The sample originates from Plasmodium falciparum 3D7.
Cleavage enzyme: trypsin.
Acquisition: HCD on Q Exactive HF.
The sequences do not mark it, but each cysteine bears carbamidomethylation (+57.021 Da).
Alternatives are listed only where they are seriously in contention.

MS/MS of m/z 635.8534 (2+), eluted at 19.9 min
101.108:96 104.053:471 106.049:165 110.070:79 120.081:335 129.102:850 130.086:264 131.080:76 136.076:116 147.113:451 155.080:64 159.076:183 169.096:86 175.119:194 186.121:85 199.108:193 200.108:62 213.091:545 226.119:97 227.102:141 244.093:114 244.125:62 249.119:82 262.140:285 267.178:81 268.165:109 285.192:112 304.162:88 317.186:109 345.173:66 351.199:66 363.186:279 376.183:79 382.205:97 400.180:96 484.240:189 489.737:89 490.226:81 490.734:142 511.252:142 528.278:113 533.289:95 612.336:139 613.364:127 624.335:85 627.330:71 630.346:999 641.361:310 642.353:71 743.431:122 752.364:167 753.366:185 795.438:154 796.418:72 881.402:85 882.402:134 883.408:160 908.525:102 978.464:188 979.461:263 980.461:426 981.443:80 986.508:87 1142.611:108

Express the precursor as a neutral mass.
The calculation (m/z − 1.00728) × 2 returns 1269.692 Da.

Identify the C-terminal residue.
Lysine, symbol K.

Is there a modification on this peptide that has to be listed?
No, none.

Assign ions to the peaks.
y1 +K: 147.11
y2 +D: 262.14
y3 +T: 363.19
y5 +GL: 533.29
y6 +P: 630.35
y7 +I: 743.43
y9 +NE: 986.51
y11 +GV: 1142.61
b2 +KG: 186.12
b3 +V: 285.19
b5 +NE: 528.28
b6 +I: 641.36
b8 +PG: 795.44
b9 +L: 908.53
y1-H2O: 129.10
y1-NH3: 130.09
y2-H2O: 244.13
y3-H2O: 345.17
y6-H2O: 612.34
b2-NH3: 169.10
b3-H2O: 267.18
b3-NH3: 268.17
b4-NH3: 382.21
b5-NH3: 511.25
b6-NH3: 624.34
a1: 101.11
a6: 613.36
int(PG): 155.08
int(NE): 244.09
int(GVNE): 400.18
int(PGLTD): 484.24

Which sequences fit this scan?
KGVNEIPGLTDK
Estimated probability: 0.99

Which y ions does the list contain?
y1, y2, y3, y5, y6, y7, y9 and y11.

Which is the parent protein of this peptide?
40S ribosomal protein S6 (PF3D7_1342000, Q8IDR9), residues 116 to 127.